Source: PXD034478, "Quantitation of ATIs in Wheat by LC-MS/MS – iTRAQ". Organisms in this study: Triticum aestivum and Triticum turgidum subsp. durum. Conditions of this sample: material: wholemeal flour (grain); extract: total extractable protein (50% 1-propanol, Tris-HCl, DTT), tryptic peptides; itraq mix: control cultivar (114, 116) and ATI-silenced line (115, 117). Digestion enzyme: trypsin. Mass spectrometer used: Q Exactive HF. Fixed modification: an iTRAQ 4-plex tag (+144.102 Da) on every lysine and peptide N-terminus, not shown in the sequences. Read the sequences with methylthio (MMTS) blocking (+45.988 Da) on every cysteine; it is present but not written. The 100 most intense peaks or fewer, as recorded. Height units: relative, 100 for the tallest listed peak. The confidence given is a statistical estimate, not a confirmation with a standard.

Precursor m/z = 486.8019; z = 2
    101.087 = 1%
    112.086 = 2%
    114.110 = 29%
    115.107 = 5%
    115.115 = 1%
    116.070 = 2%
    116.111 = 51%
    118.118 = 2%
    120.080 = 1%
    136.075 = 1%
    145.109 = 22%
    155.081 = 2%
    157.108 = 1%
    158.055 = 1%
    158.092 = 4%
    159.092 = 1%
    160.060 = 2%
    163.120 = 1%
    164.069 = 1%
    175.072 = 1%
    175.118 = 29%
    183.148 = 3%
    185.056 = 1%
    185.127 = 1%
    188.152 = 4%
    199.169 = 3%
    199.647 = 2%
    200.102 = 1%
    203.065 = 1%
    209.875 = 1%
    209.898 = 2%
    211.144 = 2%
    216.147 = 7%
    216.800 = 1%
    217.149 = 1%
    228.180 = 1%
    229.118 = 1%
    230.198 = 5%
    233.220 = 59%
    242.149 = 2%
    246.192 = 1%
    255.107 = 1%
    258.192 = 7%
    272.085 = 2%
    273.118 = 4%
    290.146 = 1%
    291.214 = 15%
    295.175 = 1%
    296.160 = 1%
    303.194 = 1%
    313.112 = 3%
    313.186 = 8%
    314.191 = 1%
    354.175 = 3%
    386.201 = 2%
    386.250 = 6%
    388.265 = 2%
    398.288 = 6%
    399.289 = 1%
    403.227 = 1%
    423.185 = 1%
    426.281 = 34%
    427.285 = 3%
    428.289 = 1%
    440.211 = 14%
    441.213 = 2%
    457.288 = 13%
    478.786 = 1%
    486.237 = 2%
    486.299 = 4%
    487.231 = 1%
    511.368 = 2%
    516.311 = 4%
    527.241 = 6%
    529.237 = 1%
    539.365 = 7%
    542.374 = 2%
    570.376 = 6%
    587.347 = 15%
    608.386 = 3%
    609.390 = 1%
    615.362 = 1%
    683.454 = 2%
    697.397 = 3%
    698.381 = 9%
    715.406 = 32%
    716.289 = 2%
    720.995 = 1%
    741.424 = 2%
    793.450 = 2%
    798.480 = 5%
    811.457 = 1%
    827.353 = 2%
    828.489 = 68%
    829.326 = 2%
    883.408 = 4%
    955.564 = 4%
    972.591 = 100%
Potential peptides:
- LQALLDR	0.99
Formula: C40[13C]3H77N12[15N]O12
Calculated mass: 971.5886 Da
Precursor mass error: +0.7 ppm
Bonds covered: 6 of 6
Annotated peaks: 112.086 = Imm-R-NH3, 114.110 = reporter ion, 115.107 = reporter ion, 115.115 = reporter ion, 116.111 = reporter ion, 145.109 = cleaved tag, 157.108 = y1-H2O, 158.092 = y1-NH3, 175.118 = y1, 230.198 = a1, 258.192 = b1, 273.118 = y2-NH3, 290.146 = y2, 313.186 = int QAL, 314.191 = int QAL iso1, 386.201 = y3-NH3, 386.250 = b2, 403.227 = y3, 457.288 = b3, 516.311 = y4, 542.374 = a4, 570.376 = b4, 587.347 = y5, 683.454 = b5, 697.397 = y6-H2O, 698.381 = y6-NH3, 715.406 = y6, 798.480 = b6, 972.591 = precursor